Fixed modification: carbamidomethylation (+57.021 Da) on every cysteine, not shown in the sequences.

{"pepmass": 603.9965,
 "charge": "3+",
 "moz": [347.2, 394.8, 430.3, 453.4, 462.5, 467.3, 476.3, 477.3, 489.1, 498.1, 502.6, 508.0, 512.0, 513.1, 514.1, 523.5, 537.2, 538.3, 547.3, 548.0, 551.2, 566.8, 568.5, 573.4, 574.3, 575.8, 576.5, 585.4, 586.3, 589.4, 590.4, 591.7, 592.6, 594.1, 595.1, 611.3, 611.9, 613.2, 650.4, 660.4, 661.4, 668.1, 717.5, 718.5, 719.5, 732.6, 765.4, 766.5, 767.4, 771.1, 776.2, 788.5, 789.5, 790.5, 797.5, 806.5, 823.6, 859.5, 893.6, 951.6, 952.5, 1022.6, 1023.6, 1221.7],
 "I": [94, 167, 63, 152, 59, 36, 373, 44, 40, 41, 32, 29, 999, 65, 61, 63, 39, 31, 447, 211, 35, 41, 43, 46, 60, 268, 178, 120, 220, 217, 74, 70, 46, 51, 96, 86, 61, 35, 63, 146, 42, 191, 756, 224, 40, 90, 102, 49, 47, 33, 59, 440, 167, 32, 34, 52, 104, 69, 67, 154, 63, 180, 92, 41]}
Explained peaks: 347.2: y3 +SLK | 476.3: y4 +E | 589.4: y5 +L | 660.4: y6 +A | 717.5: y7 +G | 788.5: y8 +A | 394.8: y8++ | 859.5: y9 +A | 430.3: y9++ | 523.5: y10++ +W | 806.5: y16++ | 650.4: b7 | 765.4: b8 +D | 951.6: b9 +W | 1022.6: b10 +A | 512.0: b10++ | 547.3: b11++ +A | 575.8: b12++ +G | 1221.7: b13 +A | 611.3: b13++ | 668.1: b14++ +L | 732.6: b15++ +E | 467.3: b9-H2O++ | 566.8: b12-H2O++ | 823.6: b17-H2O++ | 477.3: y4 M+1 | 590.4: y5 M+1 | 661.4: y6 M+1 | 718.5: y7 M+1 | 766.5: b8 M+1 | 789.5: y8 M+1 | 952.5: b9 M+1 | 1023.6: b10 M+1
Interpretation: TPPGAILDWAAGALESLK (confidence 0.99)
Chemical formula: C83H132N20O25
Monoisotopic mass: 1808.9672 Da
Precursor error: +0.2 ppm
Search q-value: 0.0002
Source protein: S1 motif domain-containing protein (CHLRE_09g403182v5, A0A2K3DF59)
Location: 702-719
Observed mass: 1808.968 Da

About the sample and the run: The sample was sourced from Chlamydomonas reinhardtii. Cleavage enzyme: trypsin. MS2 resolution: low (0.5 m/z tolerance).